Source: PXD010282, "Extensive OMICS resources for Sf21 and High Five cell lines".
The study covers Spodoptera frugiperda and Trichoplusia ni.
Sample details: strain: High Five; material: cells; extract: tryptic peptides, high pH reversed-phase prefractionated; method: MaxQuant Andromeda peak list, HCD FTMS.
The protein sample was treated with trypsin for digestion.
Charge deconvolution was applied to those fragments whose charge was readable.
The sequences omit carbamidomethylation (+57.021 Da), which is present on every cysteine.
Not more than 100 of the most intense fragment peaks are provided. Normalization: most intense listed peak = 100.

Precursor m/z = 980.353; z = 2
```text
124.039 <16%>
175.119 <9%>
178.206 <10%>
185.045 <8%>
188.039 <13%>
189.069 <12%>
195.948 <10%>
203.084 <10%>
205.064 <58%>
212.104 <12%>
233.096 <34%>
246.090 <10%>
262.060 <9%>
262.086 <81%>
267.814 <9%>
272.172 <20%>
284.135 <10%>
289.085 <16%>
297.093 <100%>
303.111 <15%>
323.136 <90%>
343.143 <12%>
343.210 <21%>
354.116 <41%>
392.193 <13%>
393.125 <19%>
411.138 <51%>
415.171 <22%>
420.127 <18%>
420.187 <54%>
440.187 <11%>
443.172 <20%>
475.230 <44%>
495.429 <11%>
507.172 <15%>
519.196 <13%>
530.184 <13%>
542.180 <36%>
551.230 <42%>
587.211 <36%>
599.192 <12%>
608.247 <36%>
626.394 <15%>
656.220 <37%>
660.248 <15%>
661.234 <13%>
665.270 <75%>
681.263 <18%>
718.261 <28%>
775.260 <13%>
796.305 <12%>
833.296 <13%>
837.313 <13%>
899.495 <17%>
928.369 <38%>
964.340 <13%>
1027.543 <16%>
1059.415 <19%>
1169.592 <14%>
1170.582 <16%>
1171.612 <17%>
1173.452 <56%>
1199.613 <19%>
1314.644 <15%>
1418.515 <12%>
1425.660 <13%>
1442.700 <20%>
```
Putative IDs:
1) EPNPMGGMGGMGGMGGMGGM[Oxidation]M: 55%
2) EPNPMGGMGGMGGMGGMGGMM[Oxidation]: 35%
The doubt is over which residue is modified.
Annotated peaks for the first candidate: {"189.069": "internal MG", "205.064": "internal GM[Oxidation]", "212.104": "internal PN", "233.096": "y2-CH4SO", "246.090": "internal MGG", "262.086": "internal GGM[Oxidation]", "297.093": "y2", "303.111": "internal GGMG", "323.136": "b3-H2O", "343.143": "internal NPM", "354.116": "y3", "393.125": "y4-H2O", "411.138": "y4", "420.187": "b4-H2O", "542.180": "y5", "551.230": "b5-H2O", "599.192": "y6", "608.247": "b6-H2O", "656.220": "y7", "665.270": "b7-H2O", "796.305": "b8-H2O", "837.313": "y10-CH4SO", "928.369": "b10", "1059.415": "b11", "1173.452": "b13", "1418.515": "b16"}